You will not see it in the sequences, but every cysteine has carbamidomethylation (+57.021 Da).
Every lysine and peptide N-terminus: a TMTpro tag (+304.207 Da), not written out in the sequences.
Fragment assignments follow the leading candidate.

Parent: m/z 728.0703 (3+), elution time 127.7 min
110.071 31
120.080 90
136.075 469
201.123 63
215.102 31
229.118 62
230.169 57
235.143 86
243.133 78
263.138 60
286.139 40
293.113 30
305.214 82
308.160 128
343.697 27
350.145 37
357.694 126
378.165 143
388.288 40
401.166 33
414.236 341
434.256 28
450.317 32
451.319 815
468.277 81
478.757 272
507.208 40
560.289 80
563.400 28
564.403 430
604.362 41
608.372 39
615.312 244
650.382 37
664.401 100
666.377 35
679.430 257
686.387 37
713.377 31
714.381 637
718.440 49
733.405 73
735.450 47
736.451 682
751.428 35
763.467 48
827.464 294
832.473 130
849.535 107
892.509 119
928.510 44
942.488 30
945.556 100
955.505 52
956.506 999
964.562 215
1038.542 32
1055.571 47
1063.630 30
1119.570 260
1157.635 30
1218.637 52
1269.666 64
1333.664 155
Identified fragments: [(136.08, "immonium Y"), (201.12, "internal-DL-28"), (215.10, "internal-VD"), (229.12, "internal-DL"), (235.14, "internal-YV-28"), (243.13, "internal-LE"), (263.14, "internal-YV"), (286.14, "internal-DLG"), (293.11, "internal-EY"), (305.21, "intact tag"), (378.17, "internal-YVD"), (401.17, "internal-DLGD"), (451.32, "y1"), (468.28, "b1"), (507.21, "internal-EYVD"), (564.40, "y2"), (615.31, "b2"), (650.38, "b3-64"), (679.43, "y3"), (686.39, "a3"), (714.38, "b3"), (718.44, "y4-18"), (736.45, "y4"), (763.47, "b4-64"), (827.46, "b4"), (849.54, "y5"), (892.51, "b5-64"), (928.51, "a5"), (956.51, "b5"), (964.56, "y6"), (1055.57, "b6-64"), (1063.63, "y7"), (1119.57, "b6"), (1218.64, "b7"), (1269.67, "b8-64"), (1333.66, "b8")]
Assignment: YM[Oxidation]VLEYVDLGDLK (99%)
PTMs: oxidation on M2 | Molecular formula: C88[13C]14H162N16[15N]4O29S | Share of listed intensity explained: 77% | Source protein: Inactive tyrosine-protein kinase 7 (PTK7, Q13308) | Protein's organism: Homo sapiens | Observed mass: 2181.189 Da | Order taken from the database: none

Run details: The sample comes from Homo sapiens. The sample: strain: GSC456; material: glioblastoma stem cells; health: glioblastoma; fraction: 04. Protease: trypsin. Acquisition details: instrument Orbitrap Fusion Lumos, fragmentation HCD.